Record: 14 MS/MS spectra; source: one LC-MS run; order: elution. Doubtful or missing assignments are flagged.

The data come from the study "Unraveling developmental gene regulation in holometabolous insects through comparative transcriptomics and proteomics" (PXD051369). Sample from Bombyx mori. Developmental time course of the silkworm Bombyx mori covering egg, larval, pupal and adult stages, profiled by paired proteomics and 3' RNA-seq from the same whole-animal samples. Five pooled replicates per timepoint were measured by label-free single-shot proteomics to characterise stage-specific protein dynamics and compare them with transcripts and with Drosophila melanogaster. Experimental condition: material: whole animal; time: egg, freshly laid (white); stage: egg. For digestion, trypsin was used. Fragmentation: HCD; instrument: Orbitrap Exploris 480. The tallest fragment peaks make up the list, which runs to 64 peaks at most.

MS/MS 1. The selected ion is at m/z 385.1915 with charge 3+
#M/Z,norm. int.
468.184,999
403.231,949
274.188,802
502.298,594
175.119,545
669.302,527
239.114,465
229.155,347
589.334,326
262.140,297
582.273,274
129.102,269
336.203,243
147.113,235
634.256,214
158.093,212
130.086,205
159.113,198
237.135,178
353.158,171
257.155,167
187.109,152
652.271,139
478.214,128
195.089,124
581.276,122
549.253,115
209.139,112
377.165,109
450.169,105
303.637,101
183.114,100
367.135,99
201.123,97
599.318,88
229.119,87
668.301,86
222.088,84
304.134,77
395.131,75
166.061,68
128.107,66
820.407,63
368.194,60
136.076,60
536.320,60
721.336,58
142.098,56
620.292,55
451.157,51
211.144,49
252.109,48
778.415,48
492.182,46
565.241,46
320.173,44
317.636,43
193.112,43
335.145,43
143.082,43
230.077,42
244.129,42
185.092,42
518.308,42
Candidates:
1. THNDPSVEVR (0.99)
Peak identities: 158.093 -> y1-NH3, 159.113 -> internal SV-CO, 175.119 -> y1, 185.092 -> internal PS, 187.109 -> internal SV, 193.112 -> y3-H2O++, 201.123 -> internal VE-CO, 229.119 -> internal VE, 230.077 -> internal ND, 239.114 -> b2, 252.109 -> internal HN, 274.188 -> y2, 317.636 -> b6-H2O++, 335.145 -> b3-H2O, 353.158 -> b3, 367.135 -> internal HND, 403.231 -> y3, 451.157 -> b4-NH3, 468.184 -> b4, 502.298 -> y4, 565.241 -> b5, 589.334 -> y5, 634.256 -> b6-H2O, 652.271 -> b6

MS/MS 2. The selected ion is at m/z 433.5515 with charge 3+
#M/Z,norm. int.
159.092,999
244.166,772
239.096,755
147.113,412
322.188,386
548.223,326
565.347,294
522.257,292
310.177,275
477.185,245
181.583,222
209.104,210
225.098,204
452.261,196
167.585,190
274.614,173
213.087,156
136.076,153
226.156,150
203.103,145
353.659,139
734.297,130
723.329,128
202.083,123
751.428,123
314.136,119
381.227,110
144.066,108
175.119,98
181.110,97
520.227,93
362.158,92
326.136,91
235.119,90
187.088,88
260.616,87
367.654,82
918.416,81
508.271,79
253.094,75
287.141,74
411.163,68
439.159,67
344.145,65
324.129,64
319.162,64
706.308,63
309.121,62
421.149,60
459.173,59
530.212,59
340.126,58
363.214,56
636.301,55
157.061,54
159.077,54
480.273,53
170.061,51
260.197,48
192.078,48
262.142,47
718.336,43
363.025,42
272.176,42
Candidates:
1. HSHDAWLAHPK (0.99)
Peak identities: 147.113 -> y1, 159.092 -> imm(W), 181.110 -> internal AH-CO, 181.583 -> b3++, 209.104 -> internal AH, 225.098 -> b2, 226.156 -> y2-H2O, 235.119 -> internal HP, 239.096 -> b4++, 244.166 -> y2, 253.094 -> internal HD, 274.614 -> b5++, 322.188 -> internal LAH, 324.129 -> internal HDA, 340.126 -> internal SHD, 344.145 -> b3-H2O, 362.158 -> b3, 363.214 -> y3-H2O, 367.654 -> b6++, 381.227 -> y3, 411.163 -> internal SHDA, 452.261 -> y4, 459.173 -> b4-H2O, 477.185 -> b4, 508.271 -> internal WLAH, 520.227 -> a5, 530.212 -> b5-H2O, 548.223 -> b5, 565.347 -> y5, 706.308 -> a6, 734.297 -> b6, 751.428 -> y6, 918.416 -> b8

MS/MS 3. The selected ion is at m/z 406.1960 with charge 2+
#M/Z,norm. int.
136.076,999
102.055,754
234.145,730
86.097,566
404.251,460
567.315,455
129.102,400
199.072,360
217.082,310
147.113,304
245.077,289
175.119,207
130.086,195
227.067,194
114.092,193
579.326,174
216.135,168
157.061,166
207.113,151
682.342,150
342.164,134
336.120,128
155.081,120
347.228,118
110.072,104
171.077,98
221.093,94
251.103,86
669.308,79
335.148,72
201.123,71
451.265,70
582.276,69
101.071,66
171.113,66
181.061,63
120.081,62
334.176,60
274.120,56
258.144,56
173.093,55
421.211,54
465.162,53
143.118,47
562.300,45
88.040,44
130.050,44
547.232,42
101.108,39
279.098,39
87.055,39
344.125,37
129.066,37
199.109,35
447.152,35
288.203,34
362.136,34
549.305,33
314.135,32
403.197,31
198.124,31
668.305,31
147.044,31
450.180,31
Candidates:
1. [Acetyl]-SDYGLSK (0.90)
Peak identities: 86.097 -> imm(L/I), 88.040 -> imm(D), 101.108 -> imm(K), 102.055 -> a1, 129.102 -> y1-H2O, 130.050 -> b1, 130.086 -> y1-NH3, 136.076 -> imm(Y), 143.118 -> internal GL-CO, 147.113 -> y1, 171.113 -> internal GL, 201.123 -> internal LS, 216.135 -> y2-H2O, 217.082 -> a2, 221.093 -> internal YG, 227.067 -> b2-H2O, 234.145 -> y2, 245.077 -> b2, 251.103 -> internal DY-CO, 258.144 -> internal GLS, 279.098 -> internal DY, 334.176 -> internal YGL, 336.120 -> internal DYG, 347.228 -> y3, 404.251 -> y4, 421.211 -> internal YGLS, 447.152 -> b4-H2O, 465.162 -> b4, 549.305 -> y5-H2O, 567.315 -> y5, 682.342 -> y6

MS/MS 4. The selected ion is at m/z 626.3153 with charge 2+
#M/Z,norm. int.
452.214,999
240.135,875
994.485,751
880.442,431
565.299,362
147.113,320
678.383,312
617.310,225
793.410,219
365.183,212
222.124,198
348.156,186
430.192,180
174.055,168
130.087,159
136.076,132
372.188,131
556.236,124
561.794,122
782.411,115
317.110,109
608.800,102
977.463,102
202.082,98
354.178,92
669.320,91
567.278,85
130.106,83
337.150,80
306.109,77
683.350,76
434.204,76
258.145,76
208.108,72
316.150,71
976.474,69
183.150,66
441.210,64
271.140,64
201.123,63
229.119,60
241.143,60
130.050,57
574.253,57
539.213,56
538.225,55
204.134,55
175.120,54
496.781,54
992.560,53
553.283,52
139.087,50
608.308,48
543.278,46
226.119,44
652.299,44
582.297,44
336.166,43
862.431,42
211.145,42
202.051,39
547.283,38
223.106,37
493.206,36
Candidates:
1. EKNSDLISW[Dioxidation]K (0.90)
Peak identities: 130.087 -> y1-NH3, 147.113 -> y1, 201.123 -> internal IS, 202.082 -> internal NS, 229.119 -> internal DL, 240.135 -> b2-H2O, 258.145 -> b2, 306.109 -> internal SW[Dioxidation], 316.150 -> internal SDL, 317.110 -> internal NSD, 348.156 -> y2-NH3, 354.178 -> b3-H2O, 365.183 -> y2, 372.188 -> b3, 430.192 -> internal NSDL, 434.204 -> y3-H2O, 441.210 -> b4-H2O, 452.214 -> y3, 547.283 -> y4-H2O, 553.283 -> y9-NH3++, 556.236 -> b5-H2O, 561.794 -> y9++, 565.299 -> y4, 574.253 -> b5, 617.310 -> precursor-H2O++, 669.320 -> b6-H2O, 678.383 -> y5, 782.411 -> b7-H2O, 793.410 -> y6, 862.431 -> y7-H2O, 880.442 -> y7, 976.474 -> y8-H2O, 977.463 -> y8-NH3, 994.485 -> y8

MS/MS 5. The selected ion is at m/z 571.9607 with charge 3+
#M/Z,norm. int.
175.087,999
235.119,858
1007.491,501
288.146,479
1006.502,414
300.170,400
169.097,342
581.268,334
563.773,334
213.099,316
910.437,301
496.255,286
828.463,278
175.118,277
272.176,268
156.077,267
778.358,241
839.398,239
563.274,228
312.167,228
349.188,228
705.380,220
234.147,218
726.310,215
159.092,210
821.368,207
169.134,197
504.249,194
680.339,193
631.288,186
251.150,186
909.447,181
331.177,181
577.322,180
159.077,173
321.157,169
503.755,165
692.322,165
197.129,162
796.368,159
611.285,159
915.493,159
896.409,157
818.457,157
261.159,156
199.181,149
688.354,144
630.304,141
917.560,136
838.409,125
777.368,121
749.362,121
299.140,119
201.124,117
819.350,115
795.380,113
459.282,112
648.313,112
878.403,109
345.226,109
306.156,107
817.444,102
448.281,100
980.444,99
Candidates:
1. LHTNN[Deamidated]VSELQETISK (0.65)
2. LHTN[Deamidated]NVSELQETISK (0.35)
Same sequence; the site is what is uncertain.
Peak identities under the best match: 234.147 -> y2, 251.150 -> b2, 448.281 -> y4, 496.255 -> b9-H2O++, 577.322 -> y5, 581.268 -> b5, 680.339 -> b6, 688.354 -> y6-NH3, 705.380 -> y6, 749.362 -> b7-H2O, 818.457 -> y7, 878.403 -> b8-H2O, 896.409 -> b8

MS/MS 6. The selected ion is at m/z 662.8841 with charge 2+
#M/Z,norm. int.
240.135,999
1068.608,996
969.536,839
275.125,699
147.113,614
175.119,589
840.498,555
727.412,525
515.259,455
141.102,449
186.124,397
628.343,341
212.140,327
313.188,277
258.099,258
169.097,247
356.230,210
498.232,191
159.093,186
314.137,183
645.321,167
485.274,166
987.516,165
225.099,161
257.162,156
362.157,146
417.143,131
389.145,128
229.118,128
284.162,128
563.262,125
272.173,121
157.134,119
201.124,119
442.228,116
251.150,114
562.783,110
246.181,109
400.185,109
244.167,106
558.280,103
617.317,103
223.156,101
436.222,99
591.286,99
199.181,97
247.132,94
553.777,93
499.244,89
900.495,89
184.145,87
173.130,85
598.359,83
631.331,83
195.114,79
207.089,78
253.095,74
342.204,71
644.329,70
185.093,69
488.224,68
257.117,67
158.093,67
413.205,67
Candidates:
1. AK[Carbamidomethyl]VEIVLPNER (0.35)
2. [Carbamidomethyl]-AKVEIVLPNER (0.35)
Same sequence; the site is what is uncertain.
Peak identities under the best match: 158.093 -> y1-NH3, 175.119 -> y1, 201.124 -> internal VE-CO, 229.118 -> internal VE, 240.135 -> b2-NH3, 257.162 -> b2, 342.204 -> internal VEI, 356.230 -> b3, 485.274 -> b4, 498.232 -> y4-NH3, 515.259 -> y4, 598.359 -> b5, 628.343 -> y5, 727.412 -> y6, 840.498 -> y7, 969.536 -> y8, 1068.608 -> y9

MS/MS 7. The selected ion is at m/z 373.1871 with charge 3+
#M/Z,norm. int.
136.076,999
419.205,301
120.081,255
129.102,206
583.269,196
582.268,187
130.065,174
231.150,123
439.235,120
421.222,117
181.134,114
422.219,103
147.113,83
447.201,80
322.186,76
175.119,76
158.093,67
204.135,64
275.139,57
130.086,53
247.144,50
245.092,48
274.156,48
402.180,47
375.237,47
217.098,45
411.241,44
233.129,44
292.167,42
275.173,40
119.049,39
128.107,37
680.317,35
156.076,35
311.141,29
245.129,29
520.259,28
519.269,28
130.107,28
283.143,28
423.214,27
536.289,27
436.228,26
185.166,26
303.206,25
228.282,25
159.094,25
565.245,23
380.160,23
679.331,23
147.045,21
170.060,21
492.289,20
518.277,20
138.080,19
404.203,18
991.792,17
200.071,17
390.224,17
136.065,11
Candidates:
1. KYFPYN[Ammonia-loss]FR (0.75)
Peak identities: 120.081 -> imm(F), 136.076 -> imm(Y), 158.093 -> y1-NH3, 175.119 -> y1, 217.098 -> internal N[Ammonia-loss]F-CO, 245.092 -> internal N[Ammonia-loss]F, 245.129 -> internal FP, 274.156 -> b2-H2O, 275.139 -> b2-NH3, 283.143 -> internal YF-CO, 292.167 -> b2, 311.141 -> internal YF, 322.186 -> y2, 402.180 -> y3-NH3, 411.241 -> a3, 419.205 -> y3, 421.222 -> b3-H2O, 439.235 -> b3, 518.277 -> b4-H2O, 536.289 -> b4, 565.245 -> y4-NH3, 582.268 -> y4

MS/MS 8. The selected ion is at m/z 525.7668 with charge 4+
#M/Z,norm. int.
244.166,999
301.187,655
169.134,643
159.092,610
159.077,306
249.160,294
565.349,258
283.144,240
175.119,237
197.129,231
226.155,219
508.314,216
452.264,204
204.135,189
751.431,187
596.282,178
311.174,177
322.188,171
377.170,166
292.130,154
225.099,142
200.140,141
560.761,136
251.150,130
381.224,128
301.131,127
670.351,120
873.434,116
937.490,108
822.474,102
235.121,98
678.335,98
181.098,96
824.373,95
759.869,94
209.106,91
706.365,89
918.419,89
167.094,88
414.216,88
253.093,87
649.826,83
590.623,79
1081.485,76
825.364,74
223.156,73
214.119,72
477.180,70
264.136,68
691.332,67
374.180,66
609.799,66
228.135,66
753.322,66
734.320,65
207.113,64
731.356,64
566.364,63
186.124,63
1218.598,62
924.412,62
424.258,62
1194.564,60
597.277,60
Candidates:
1. VSAPGNLYHSHDAWLAHPK (0.75)
Peak identities: 159.092 -> imm(W), 226.155 -> y2-H2O, 244.166 -> y2, 251.150 -> y6+++, 322.188 -> internal LAH, 381.224 -> y3, 414.216 -> internal LYH, 452.264 -> y4, 565.349 -> y5, 649.826 -> y11++, 731.356 -> y12++, 751.431 -> y6, 822.474 -> y7, 873.434 -> y15++, 937.490 -> y8

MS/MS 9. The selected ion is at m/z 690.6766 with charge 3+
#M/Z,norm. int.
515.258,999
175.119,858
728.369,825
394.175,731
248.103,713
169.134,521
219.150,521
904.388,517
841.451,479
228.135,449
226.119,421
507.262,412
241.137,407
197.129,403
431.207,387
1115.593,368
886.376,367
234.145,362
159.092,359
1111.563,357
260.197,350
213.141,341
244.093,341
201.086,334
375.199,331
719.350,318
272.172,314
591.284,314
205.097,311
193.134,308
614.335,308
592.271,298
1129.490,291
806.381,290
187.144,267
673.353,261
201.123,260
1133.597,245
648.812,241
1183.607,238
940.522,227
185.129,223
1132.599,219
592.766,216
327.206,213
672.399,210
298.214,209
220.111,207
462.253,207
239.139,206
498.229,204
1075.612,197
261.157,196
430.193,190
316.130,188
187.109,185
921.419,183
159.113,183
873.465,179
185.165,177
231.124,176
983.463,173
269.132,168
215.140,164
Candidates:
1. EYM[Oxidation]VHDLPQVLNVPQDR as its M+1 isotope (0.80)
2. EYMVH[Oxidation]DLPQVLNVPQDR as its M+1 isotope (0.10)
Same sequence; the site is what is uncertain.
Peak identities under the best match: 175.119 -> y1, 327.206 -> internal VLN, 462.253 -> y8-NH3++, 498.229 -> y4-NH3, 515.258 -> y4, 719.350 -> b12-H2O++, 728.369 -> y6, 841.451 -> y7, 886.376 -> b7-H2O, 904.388 -> b7, 940.522 -> y8, 1129.490 -> b9

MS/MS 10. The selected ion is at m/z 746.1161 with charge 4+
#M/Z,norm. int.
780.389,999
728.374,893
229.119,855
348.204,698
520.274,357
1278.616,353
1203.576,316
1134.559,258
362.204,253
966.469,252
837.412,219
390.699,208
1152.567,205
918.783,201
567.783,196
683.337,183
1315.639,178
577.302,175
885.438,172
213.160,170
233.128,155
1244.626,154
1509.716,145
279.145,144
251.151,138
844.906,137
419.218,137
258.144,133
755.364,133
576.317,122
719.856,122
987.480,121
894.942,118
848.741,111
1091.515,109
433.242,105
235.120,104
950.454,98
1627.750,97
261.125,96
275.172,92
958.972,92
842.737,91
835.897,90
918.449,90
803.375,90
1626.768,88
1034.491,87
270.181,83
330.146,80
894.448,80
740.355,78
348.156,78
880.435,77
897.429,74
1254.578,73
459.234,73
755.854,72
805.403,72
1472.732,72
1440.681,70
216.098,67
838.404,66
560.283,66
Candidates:
1. VEPLHPDQDQTLVH[Carbamidomethyl]YSVWPYSASQK (0.75)
Peak identities: 213.160 -> internal LV, 216.098 -> internal SQ, 229.119 -> b2, 233.128 -> internal PY-CO, 235.120 -> internal HP, 251.151 -> internal LH, 258.144 -> y2-NH3, 261.125 -> internal PY, 275.172 -> y2, 330.146 -> internal PYS-H2O, 348.156 -> internal PYS, 348.204 -> internal PLH, 362.204 -> y3, 390.699 -> y7++, 433.242 -> y4, 520.274 -> y5, 560.283 -> internal PLHPD, 567.783 -> y10-H2O++, 576.317 -> b5, 683.337 -> y6, 755.364 -> y12++, 780.389 -> y7, 918.449 -> y23+++, 918.783 -> y23+++ iso1, 950.454 -> b16-NH3++, 958.972 -> b16++, 966.469 -> y8, 1134.559 -> y10-H2O, 1152.567 -> y10, 1203.576 -> y20++, 1315.639 -> y11, 1472.732 -> b13, 1509.716 -> y12

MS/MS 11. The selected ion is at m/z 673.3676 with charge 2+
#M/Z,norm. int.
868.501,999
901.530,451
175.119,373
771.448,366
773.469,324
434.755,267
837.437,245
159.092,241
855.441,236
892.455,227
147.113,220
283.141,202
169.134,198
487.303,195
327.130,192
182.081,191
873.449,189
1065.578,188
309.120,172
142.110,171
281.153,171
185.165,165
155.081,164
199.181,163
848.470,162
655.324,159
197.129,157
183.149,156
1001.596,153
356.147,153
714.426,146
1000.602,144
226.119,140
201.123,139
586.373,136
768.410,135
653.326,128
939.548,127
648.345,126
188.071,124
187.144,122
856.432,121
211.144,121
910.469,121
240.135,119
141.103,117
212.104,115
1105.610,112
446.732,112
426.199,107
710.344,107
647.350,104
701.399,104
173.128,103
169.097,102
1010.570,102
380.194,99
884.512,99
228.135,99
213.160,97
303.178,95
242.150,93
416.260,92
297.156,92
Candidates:
1. EGGTVQVSLWIR as its M+1 isotope (0.85)
Peak identities: 159.092 -> imm(W), 175.119 -> y1, 327.130 -> b4-H2O, 426.199 -> b5-H2O, 653.326 -> b7-H2O, 773.469 -> y6, 884.512 -> y7-NH3, 901.530 -> y7, 1000.602 -> y8, 1001.596 -> y8 iso1

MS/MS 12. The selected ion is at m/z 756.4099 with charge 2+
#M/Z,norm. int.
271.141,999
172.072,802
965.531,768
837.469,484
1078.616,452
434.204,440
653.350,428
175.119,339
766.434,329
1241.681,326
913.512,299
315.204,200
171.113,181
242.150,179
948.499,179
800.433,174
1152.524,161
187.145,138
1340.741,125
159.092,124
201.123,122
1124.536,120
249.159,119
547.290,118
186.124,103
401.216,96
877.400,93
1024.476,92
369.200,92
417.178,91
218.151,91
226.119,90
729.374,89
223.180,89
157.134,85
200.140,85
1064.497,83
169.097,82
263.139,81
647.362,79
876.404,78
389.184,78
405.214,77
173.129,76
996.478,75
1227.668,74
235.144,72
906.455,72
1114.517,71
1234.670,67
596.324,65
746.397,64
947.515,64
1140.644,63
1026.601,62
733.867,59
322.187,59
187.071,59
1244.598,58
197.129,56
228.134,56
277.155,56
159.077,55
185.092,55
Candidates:
1. AQAYIQAIGNLGHR (0.75)
Peak identities: 171.113 -> internal IG, 172.072 -> internal GN, 175.119 -> y1, 200.140 -> internal NL-CO, 228.134 -> internal NL, 242.150 -> internal IQ, 249.159 -> internal YI-CO, 271.141 -> b3, 277.155 -> internal YI, 369.200 -> y3, 405.214 -> internal YIQ, 417.178 -> b4-NH3, 434.204 -> b4, 547.290 -> b5, 596.324 -> y5, 653.350 -> y6, 766.434 -> y7, 837.469 -> y8, 948.499 -> y9-NH3, 965.531 -> y9, 1078.616 -> y10, 1241.681 -> y11

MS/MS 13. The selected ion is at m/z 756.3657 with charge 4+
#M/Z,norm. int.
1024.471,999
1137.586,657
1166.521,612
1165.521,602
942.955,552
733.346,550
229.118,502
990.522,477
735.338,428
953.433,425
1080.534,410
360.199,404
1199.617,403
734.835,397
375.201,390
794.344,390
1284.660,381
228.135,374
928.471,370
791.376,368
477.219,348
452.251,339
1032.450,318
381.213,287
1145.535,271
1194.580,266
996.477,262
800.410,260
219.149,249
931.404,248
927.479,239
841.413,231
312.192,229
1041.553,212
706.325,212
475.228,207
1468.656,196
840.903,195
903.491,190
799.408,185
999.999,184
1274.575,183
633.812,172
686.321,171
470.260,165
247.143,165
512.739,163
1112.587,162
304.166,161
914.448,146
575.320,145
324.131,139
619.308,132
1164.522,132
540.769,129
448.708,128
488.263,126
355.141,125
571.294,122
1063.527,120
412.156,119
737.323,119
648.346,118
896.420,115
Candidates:
1. RPAYMNYGAIGFVIGHEITHGFDDQGR as its M+1 isotope (0.99)
Peak identities: 219.149 -> internal FV-CO, 247.143 -> internal FV, 304.166 -> internal GFV, 324.131 -> internal GHE, 360.199 -> y3, 448.708 -> b7++, 475.228 -> y4, 477.219 -> b8++, 488.263 -> b4, 512.739 -> b9++, 619.308 -> b5, 706.325 -> y12++, 733.346 -> b6, 734.835 -> y13++, 735.338 -> y13++ iso1, 737.323 -> y6, 791.376 -> y14++, 794.344 -> y7, 840.903 -> y15++, 896.420 -> b7, 914.448 -> y16++, 931.404 -> y8, 942.955 -> y17++, 953.433 -> b8, 996.477 -> a9, 1024.471 -> b9, 1032.450 -> y9, 1063.527 -> y20++, 1145.535 -> y10, 1194.580 -> b11, 1274.575 -> y11, 1468.656 -> y13

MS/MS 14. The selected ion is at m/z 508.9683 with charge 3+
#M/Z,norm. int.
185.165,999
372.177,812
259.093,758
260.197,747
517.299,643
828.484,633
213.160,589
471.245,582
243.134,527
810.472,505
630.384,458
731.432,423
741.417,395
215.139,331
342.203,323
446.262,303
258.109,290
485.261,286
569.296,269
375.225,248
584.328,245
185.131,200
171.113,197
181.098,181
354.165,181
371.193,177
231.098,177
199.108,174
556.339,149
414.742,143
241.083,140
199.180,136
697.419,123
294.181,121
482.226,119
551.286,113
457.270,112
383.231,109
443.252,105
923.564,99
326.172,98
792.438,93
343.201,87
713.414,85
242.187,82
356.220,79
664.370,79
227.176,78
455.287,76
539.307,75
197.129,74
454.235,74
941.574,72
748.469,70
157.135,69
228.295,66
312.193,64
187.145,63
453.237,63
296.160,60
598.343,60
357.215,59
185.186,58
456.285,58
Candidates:
1. VLEEILPTLAADLK (0.99)
Peak identities: 157.135 -> internal LA-CO, 171.113 -> internal PT-CO, 181.098 -> internal PT-H2O, 185.131 -> internal LA, 185.165 -> a2, 187.145 -> internal TL-CO, 197.129 -> internal TL-H2O, 199.108 -> internal PT, 199.180 -> internal IL-CO, 213.160 -> b2, 215.139 -> internal TL, 227.176 -> internal IL, 231.098 -> internal EE-CO, 241.083 -> internal EE-H2O, 242.187 -> y2-H2O, 243.134 -> internal LE, 258.109 -> internal AAD, 259.093 -> internal EE, 260.197 -> y2, 294.181 -> internal LPT-H2O, 312.193 -> internal LPT, 342.203 -> b3, 354.165 -> internal LEE-H2O, 356.220 -> internal EIL, 357.215 -> y3-H2O, 371.193 -> internal LAAD, 372.177 -> internal LEE, 375.225 -> y3, 383.231 -> internal PTLA, 414.742 -> y8++, 443.252 -> a4, 446.262 -> y4, 453.237 -> b4-H2O, 471.245 -> b4, 485.261 -> internal LEEI, 517.299 -> y5, 556.339 -> a5, 569.296 -> internal PTLAAD, 584.328 -> b5, 630.384 -> y6, 697.419 -> b6, 713.414 -> y13++, 731.432 -> y7, 810.472 -> y8-H2O, 828.484 -> y8, 923.564 -> y9-H2O, 941.574 -> y9